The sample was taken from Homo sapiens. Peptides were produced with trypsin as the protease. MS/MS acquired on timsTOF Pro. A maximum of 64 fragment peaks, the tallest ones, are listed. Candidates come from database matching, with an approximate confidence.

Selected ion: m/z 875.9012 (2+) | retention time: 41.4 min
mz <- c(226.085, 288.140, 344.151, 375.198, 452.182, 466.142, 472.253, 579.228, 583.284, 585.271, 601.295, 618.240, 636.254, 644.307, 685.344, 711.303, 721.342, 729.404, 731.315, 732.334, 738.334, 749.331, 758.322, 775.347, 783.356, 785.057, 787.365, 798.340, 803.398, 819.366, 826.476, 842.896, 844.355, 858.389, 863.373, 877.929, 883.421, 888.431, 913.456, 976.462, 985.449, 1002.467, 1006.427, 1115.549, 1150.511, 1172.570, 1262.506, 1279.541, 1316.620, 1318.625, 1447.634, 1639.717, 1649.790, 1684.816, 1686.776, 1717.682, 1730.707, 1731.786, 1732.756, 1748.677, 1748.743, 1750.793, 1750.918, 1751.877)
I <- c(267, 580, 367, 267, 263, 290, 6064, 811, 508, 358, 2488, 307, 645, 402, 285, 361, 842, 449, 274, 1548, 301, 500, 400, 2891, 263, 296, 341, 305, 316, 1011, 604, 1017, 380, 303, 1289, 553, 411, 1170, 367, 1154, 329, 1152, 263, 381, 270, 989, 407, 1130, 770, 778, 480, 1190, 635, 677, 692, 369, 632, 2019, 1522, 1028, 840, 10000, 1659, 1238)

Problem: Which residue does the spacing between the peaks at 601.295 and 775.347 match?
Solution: Gap 174.052: cysteine (C) with propionamide, residue mass 174.046.

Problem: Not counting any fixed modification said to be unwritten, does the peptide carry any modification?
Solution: Yes, it bears propionamide on C2, oxidation on M3 and propionamide on C10.

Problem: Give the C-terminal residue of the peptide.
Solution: K, that is, lysine.

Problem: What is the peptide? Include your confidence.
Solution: LC(+71.04)M(+15.99)GSGLNLC(+71.04)EPNNK
Probability: 99%
Alternative assignments: none in contention

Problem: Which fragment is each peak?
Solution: 375.198 is y3 +NNK; 472.253 is y4 +P; 601.295 is y5 +E; 775.347 is y6 +C(+71.04); 888.431 is y7 +L; 1002.467 is y8 +N; 1115.549 is y9 +L; 1172.570 is y10 +G; 1316.620 is y12 +GS; 732.334 is y13++ +M(+15.99); 819.366 is y14++ +C(+71.04); 288.140 is b2 +LC(+71.04); 579.228 is b5 +M(+15.99)GS; 636.254 is b6 +G; 749.331 is b7 +L; 863.373 is b8 +N; 976.462 is b9 +L; 1150.511 is b10 +C(+71.04); 1279.541 is b11 +E; 583.284 is y5-H2O; 758.322 is y6-NH3; 985.449 is y8-NH3; 787.365 is y14-CH4SO++; 618.240 is b6-H2O; 731.315 is b7-H2O; 1262.506 is b11-NH3; 721.342 is a7; 1750.793 is parent; 466.142 is int(C(+71.04)M(+15.99)GS)

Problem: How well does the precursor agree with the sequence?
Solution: By calculation the m/z is 875.8997, which means an error of +1.7 ppm.

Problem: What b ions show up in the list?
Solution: b2, b5, b6, b7, b8, b9, b10 and b11.

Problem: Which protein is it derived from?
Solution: Serotransferrin (TF, P02787), residues 516 to 530.